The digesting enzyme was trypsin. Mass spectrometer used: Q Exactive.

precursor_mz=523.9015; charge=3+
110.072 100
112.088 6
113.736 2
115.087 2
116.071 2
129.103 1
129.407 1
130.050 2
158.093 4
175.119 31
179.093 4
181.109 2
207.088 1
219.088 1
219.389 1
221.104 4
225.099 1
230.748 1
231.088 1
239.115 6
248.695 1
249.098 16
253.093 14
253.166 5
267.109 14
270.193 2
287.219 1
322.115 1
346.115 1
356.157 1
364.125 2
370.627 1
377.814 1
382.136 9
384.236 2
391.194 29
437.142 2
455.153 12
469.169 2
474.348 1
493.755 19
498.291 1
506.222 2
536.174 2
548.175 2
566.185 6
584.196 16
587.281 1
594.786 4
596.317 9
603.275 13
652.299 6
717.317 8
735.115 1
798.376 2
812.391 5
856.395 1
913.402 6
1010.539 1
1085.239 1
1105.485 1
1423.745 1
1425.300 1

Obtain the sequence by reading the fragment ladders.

The precursor appears at m/z 523.9015 with charge 3+; its neutral mass is 1568.683 Da.

y series, read from the C-terminus, beginning at water plus a proton (19.018):
y1 175.119: +156.101 = R
y3 391.194: +216.075 = tentatively D + T, or E + S, order unknown
y4 506.222: +115.028 = D
y5 603.275: +97.053 = P
y6 717.317: +114.042 = N
Between the last y ion and the whole peptide (MH+): 852.37 = an unresolved gap

Reading the b ions from the N-terminus, with a proton (1.007) as the start:
b1 130.050: +129.043 = a mass that would fit E
b2 267.109: +137.059 = H
b3 382.136: +115.027 = D
b4 469.169: +87.033 = S
b5 584.196: +115.027 = D

Between the cleavages of b 584.196 and y 717.317, by the precursor mass: 269.18 = tentatively L/I + R, order unknown

Result: [gap 129.043]HDSD[gap 269.18]NPD[gap 216.075]R, incomplete where a mass is shown.

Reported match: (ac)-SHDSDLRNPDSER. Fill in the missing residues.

(ac)-S weighs 129.043, for the gap of 129.043.
LR weighs 269.185, for the gap of 269.18.
SE weighs 216.075, for the gap of 216.075.
Whole peptide: calculated 1568.682 Da, measured 1568.683.

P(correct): 0.99
What each peak is: y1 at 175.119; y3 at 391.194; y4 at 506.222; y5 at 603.275; y6 at 717.317; y8++ at 493.755; y10++ at 594.786; y11++ at 652.299; b1 at 130.050; b2 at 267.109; b3 at 382.136; b4 at 469.169; b5 at 584.196; y1-NH3 at 158.093; y7-NH3 at 856.395; b2-H2O at 249.098; b3-H2O at 364.125; b5-H2O at 566.185; a2 at 239.115; HD-CO internal at 225.099; HD internal at 253.093; LR internal at 270.193; LRN internal at 384.236; HDSD internal at 455.153; Imm-H at 110.072; Imm-R-NH3 at 112.088